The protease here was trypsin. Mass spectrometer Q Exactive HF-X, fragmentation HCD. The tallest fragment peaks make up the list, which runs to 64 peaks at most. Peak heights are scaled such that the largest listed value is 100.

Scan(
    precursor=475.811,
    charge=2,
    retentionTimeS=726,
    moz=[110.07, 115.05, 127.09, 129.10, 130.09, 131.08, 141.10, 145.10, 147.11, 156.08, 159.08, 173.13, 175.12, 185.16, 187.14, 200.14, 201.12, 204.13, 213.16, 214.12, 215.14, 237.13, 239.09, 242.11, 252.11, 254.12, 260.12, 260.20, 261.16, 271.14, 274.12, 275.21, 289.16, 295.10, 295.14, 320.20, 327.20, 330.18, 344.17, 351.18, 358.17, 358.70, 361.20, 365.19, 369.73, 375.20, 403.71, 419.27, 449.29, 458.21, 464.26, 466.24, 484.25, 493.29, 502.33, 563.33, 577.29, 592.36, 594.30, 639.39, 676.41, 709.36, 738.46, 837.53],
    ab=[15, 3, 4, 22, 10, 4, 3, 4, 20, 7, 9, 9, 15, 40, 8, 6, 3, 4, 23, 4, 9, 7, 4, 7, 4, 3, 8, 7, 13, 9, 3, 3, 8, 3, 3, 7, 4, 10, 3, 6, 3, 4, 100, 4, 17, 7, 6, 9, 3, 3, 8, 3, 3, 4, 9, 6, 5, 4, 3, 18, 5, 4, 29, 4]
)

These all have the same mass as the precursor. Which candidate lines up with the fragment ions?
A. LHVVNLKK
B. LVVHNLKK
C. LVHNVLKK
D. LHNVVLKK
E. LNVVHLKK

Answer: B
The b and y ions that match come to 8 for A, 13 for B, 10 for C, 8 for D and 7 for E.

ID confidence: very high, 99%
Peak assignments: 147.11 [y1], 275.21 [y2], 502.33 [y4], 639.39 [y5], 320.20 [y5++], 738.46 [y6], 369.73 [y6++], 837.53 [y7], 419.27 [y7++], 213.16 [b2], 449.29 [b4], 563.33 [b5], 676.41 [b6], 129.10 [y1-H2O], 130.09 [y1-NH3], 185.16 [a2], 351.18 [int. VHN], 365.19 [int. HNL], 464.26 [int. VHNL], 493.29 [int. HNLK], 110.07 [imm(H)]